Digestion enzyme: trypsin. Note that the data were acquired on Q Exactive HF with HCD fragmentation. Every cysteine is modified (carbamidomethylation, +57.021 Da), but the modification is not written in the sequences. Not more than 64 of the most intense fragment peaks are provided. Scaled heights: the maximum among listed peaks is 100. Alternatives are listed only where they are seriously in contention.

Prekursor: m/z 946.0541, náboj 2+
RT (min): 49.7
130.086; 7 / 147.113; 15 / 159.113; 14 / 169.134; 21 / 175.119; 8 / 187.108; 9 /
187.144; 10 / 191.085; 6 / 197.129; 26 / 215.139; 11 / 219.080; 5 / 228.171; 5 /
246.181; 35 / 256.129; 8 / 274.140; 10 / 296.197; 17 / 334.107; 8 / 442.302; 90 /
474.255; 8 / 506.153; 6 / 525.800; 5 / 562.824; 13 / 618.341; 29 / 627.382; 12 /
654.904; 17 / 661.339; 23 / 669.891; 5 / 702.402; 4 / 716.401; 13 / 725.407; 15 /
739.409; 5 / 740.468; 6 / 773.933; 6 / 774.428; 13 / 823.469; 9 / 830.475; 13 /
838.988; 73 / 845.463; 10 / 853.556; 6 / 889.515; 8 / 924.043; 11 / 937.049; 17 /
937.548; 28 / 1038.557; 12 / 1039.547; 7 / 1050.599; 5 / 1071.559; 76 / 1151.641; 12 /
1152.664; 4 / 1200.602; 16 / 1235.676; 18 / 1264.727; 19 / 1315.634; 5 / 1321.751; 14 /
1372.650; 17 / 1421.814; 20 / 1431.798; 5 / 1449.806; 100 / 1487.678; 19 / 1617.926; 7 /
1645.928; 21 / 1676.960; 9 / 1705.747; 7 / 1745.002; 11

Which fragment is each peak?
130.086 → y1-NH3
147.113 → y1
187.144 → a2
197.129 → b2-H2O
215.139 → b2
228.171 → y2-H2O
246.181 → y2
296.197 → PVV internal
442.302 → y4
627.382 → y6
654.904 → y12^2
716.401 → b14-H2O^2
725.407 → b14^2
739.409 → b7
740.468 → y7
773.933 → b15^2
823.469 → b16^2
830.475 → y16-NH3^2
838.988 → y16^2
853.556 → y8
889.515 → y17^2
937.049 → precursor-H2O^2
937.548 → precursor-NH3^2
1038.557 → b10
1151.641 → b11
1264.727 → b12
1321.751 → b13
1421.814 → a14
1431.798 → b14-H2O
1449.806 → b14
1617.926 → a16
1645.928 → b16
1676.960 → y16
1745.002 → b17

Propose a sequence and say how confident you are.
LTPVGDRLGELLGQPVVK, probability 99%